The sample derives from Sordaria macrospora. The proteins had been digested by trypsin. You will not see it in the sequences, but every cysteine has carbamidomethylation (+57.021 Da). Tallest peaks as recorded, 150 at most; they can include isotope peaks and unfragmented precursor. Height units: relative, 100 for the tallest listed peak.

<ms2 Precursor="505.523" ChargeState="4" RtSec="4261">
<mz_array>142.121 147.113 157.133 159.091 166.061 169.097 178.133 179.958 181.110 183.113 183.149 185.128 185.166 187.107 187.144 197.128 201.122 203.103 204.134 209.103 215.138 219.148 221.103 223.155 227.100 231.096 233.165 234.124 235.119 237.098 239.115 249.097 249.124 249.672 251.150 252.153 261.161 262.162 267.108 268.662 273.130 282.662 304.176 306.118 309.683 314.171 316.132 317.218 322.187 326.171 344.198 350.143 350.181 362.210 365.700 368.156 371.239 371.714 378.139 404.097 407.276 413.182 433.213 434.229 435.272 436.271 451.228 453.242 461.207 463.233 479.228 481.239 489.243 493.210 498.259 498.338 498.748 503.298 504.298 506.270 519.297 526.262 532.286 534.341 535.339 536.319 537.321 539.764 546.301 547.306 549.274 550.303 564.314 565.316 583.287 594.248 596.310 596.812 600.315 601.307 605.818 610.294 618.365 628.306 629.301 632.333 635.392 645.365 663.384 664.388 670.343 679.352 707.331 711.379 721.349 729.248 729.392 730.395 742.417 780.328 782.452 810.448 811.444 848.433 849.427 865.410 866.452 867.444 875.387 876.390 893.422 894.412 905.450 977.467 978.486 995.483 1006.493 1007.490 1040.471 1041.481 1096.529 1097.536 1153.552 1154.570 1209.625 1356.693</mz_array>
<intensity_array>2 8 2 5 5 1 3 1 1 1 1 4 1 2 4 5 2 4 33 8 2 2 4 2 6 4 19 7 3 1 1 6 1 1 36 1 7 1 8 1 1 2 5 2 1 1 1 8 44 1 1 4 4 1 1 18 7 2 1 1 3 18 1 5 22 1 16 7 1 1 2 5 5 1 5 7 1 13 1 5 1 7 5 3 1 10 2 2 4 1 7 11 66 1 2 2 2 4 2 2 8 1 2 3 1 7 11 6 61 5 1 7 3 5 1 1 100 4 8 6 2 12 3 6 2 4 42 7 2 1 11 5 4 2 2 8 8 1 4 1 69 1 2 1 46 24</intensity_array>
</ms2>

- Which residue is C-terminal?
  Lysine, written K.

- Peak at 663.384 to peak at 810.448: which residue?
  A residue mass of 147.068, that of phenylalanine (F), matches the observed gap of 147.064.

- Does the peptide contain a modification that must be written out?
  No, none to report.

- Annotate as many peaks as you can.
    147.113 y(1) +K
  204.134 y(2) +G
  317.218 y(3) +I
  503.298 y(4) +W
  632.333 y(5) +E
  729.392 y(6) +P
  866.452 y(7) +H
  995.483 y(8) +E
  1209.625 y(10) +LT
  1356.693 y(11) +F
  251.150 b(2) +LH
  322.187 b(3) +A
  435.272 b(4) +L
  564.314 b(5) +E
  282.662 b(5)++
  663.384 b(6) +V
  810.448 b(7) +F
  187.107 y(2)-NH3
  711.379 y(6)-H2O
  848.433 y(7)-H2O
  489.243 y(8)-H2O++
  539.764 y(9)-H2O++
  596.310 y(10)-H2O++
  670.343 y(11)-NH3++
  304.176 b(3)-H2O
  546.301 b(5)-H2O
  645.365 b(6)-H2O
  223.155 a(2)
  407.276 a(4)
  536.319 a(5)
  782.452 a(7)
  157.133 AL-CO internal
  181.110 HA-CO internal
  185.128 AL internal
  187.144 LT-CO internal
  197.128 LT-H2O internal
  203.103 TE-CO internal
  209.103 HA internal
  215.138 LT internal
  227.100 PE internal
  231.096 TE internal
  233.165 FL-CO internal
  235.119 HP internal
  239.115 EH-CO internal
  249.097 EH-H2O internal
  261.161 FL internal
  267.108 EH internal
  314.171 ALE internal
  344.198 FLT-H2O internal
  350.143 TEH-H2O internal
  362.210 FLT internal
  368.156 TEH internal
  413.182 PEW internal
  451.228 HALE internal
  481.239 LTEH internal
  526.262 PEWI internal
  583.287 PEWIG internal
  159.091 imm(W)
  252.153 b(2) isotope
  262.162 FL internal isotope
  504.298 y(4) isotope
  537.321 a(5) isotope
  547.306 b(5)-H2O isotope
  565.316 b(5) isotope
  664.388 b(6) isotope
  730.395 y(6) isotope

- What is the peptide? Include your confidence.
  1) LHALEVFLTEHPEWIGK, 0.99

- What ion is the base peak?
  The identity of the m/z 729.392 peak is y(6): the last 6 residues (PEWIGK), charge 1+.

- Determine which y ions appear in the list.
  y1, y2, y3, y4, y5, y6, y7, y8, y10 and y11.

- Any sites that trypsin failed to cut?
  Missed cleavages: none.